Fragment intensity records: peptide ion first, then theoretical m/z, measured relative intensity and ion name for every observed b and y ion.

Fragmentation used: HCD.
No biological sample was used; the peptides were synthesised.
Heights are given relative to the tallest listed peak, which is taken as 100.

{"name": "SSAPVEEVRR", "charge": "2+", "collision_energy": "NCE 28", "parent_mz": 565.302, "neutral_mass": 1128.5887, "peaks": [[175.071, 3, "b2"], [175.119, 28, "y1"], [430.288, 12, "y3"], [442.751, 100, "y7 2+"], [478.270, 30, "y8 2+"], [521.786, 4, "y9 2+"], [559.331, 19, "y4"], [571.272, 3, "b6"], [688.374, 4, "y5"], [700.315, 4, "b7"], [884.495, 19, "y7"], [955.484, 30, "b9"]]}

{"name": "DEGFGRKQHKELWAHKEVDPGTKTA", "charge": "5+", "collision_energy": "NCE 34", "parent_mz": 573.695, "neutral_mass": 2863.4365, "peaks": [[191.103, 26, "y2"], [210.626, 1, "y4 2+"], [245.077, 56, "b2"], [287.663, 94, "y6 2+"], [302.098, 14, "b3"], [319.198, 20, "y3"], [345.177, 3, "y7 2+"], [395.204, 3, "b10 3+"], [420.245, 14, "y4"], [459.725, 3, "b8 2+"], [475.913, 1, "b12 3+"], [477.267, 32, "y5"], [518.275, 2, "y14 3+"], [523.280, 7, "y10 2+"], [528.255, 10, "b9 2+"], [561.618, 1, "b14 3+"], [574.320, 100, "y6"], [592.302, 16, "b10 2+"], [607.304, 5, "b15 3+"], [627.328, 3, "y12 2+"], [650.003, 17, "b16 3+"], [656.823, 5, "b11 2+"], [689.346, 3, "y7"], [692.360, 1, "y18 3+"], [693.017, 14, "b17 3+"], [713.365, 6, "b12 2+"], [720.367, 12, "y13 2+"], [726.040, 13, "b18 3+"], [735.059, 3, "y19 3+"], [764.382, 17, "b19 3+"], [788.415, 11, "y8"], [790.384, 3, "b7"], [806.405, 3, "b13 2+"], [841.924, 5, "b14 2+"], [910.453, 6, "b15 2+"], [917.457, 3, "y9"], [918.443, 2, "b8"], [974.500, 1, "b16 2+"]]}

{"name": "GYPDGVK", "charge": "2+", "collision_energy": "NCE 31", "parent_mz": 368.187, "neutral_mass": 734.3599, "peaks": [[147.113, 19, "y1"], [221.092, 10, "b2"], [246.181, 6, "y2"], [258.145, 64, "y5 2+"], [303.203, 42, "y3"], [418.230, 31, "y4"], [515.282, 100, "y5"]]}

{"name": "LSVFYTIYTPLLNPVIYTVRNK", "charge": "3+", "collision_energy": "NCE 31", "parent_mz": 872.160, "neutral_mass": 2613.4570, "peaks": [[147.113, 4, "y1"], [201.123, 34, "b2"], [300.192, 28, "b3"], [417.257, 11, "y3"], [447.260, 19, "b4"], [447.264, 19, "y7 2+"], [545.324, 9, "y9 2+"], [602.346, 13, "y10 2+"], [617.373, 27, "y5"], [658.888, 8, "y11 2+"], [711.371, 10, "b6"], [763.956, 95, "y13 2+"], [780.436, 56, "y6"], [814.480, 38, "y14 2+"], [893.520, 33, "y7"], [896.012, 36, "y15 2+"], [952.554, 16, "y16 2+"], [992.589, 12, "y8"], [1003.078, 18, "y17 2+"], [1084.609, 14, "y18 2+"], [1089.641, 100, "y9"], [1203.684, 63, "y10"], [1316.769, 14, "y11"], [1526.905, 39, "y13"]]}

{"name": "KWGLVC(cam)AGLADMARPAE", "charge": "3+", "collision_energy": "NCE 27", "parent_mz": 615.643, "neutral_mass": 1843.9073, "peaks": [[148.060, 60, "y1"], [219.098, 3, "y2"], [316.150, 29, "y3"], [337.668, 8, "y6 2+"], [408.215, 3, "b7 2+"], [430.700, 4, "y8 2+"], [436.726, 15, "b8 2+"], [472.251, 26, "y4"], [485.287, 13, "b4"], [493.268, 9, "b9 2+"], [528.787, 5, "b10 2+"], [543.289, 64, "y5"], [584.355, 16, "b5"], [586.300, 11, "b11 2+"], [674.329, 44, "y6"], [687.339, 5, "b13 2+"], [744.386, 9, "b6"], [765.389, 38, "b14 2+"], [789.356, 100, "y7"], [815.423, 13, "b7"], [860.393, 77, "y8"], [872.445, 61, "b8"], [973.477, 5, "y9"], [985.529, 26, "b9"], [1030.499, 12, "y10"], [1056.566, 3, "b10"], [1171.593, 6, "b11"]]}

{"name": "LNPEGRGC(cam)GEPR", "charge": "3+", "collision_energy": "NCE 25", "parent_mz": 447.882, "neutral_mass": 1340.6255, "peaks": [[175.119, 1, "y1"], [228.134, 12, "b2"], [272.172, 8, "y2"], [325.187, 1, "b3"], [401.214, 1, "y3"], [444.709, 7, "y8 2+"], [458.236, 1, "y4"], [509.230, 4, "y9 2+"], [557.757, 100, "y10 2+"], [614.778, 6, "y11 2+"], [618.266, 1, "y5"], [675.288, 1, "y6"]]}